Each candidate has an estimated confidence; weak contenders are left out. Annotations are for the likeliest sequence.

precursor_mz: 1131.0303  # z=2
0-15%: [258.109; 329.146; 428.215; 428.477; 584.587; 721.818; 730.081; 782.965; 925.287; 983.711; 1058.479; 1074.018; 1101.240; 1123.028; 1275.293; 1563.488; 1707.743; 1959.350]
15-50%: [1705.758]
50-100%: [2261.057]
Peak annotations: 1705.758 is y15, 258.109 is b3 +DAA, 329.146 is b4 +A, 428.215 is b5 +V, 2261.057 is parent
Top hit: DAAAVKPTENNEEESASKQDK, 60%

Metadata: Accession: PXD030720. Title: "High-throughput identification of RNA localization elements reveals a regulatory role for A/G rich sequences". The sample was prepared from Mus musculus. The sample: material: RNA pull-down eluate from differentiated neuronal cell lysate; extract: desthiobiotinylated RNA affinity purification. The sample was digested using trypsin. Mass spectrometer: Q Exactive HF. Fragment m/z values are singly charged equivalents where a charge could be assigned, and as recorded otherwise.